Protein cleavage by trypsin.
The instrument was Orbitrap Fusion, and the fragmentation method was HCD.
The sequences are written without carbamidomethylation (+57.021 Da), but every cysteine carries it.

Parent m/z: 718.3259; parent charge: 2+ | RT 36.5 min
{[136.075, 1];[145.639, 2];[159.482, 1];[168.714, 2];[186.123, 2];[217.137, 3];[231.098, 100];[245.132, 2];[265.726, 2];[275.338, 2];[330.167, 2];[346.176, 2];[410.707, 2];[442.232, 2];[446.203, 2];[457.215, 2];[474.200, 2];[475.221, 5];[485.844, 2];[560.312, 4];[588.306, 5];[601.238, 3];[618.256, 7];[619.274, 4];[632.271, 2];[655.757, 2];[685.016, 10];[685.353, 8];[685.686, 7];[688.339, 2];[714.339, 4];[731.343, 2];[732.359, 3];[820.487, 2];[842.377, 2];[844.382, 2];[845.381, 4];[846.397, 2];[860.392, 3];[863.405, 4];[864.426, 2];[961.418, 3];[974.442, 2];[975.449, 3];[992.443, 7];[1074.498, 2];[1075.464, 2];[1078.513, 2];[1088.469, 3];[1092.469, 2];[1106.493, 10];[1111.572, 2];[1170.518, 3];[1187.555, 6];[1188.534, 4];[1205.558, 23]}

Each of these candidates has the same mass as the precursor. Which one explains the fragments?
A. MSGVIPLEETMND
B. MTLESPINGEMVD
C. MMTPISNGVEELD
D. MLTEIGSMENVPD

MLTEIGSMENVPD, candidate D.

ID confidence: very strong
Assigned peaks: 231.098 = y2, 330.167 = y3, 961.418 = y9, 245.132 = b2, 346.176 = b3, 475.221 = b4, 588.306 = b5, 732.359 = b7, 863.405 = b8, 992.443 = b9, 1106.493 = b10, 1205.558 = b11, 457.215 = b4-H2O, 714.339 = b7-H2O, 845.381 = b8-H2O, 974.442 = b9-H2O, 1088.469 = b10-H2O, 1187.555 = b11-H2O, 1188.534 = b11-NH3, 217.137 = a2, 560.312 = a5, 474.200 = int(MENV), 975.449 = b9-H2O iso1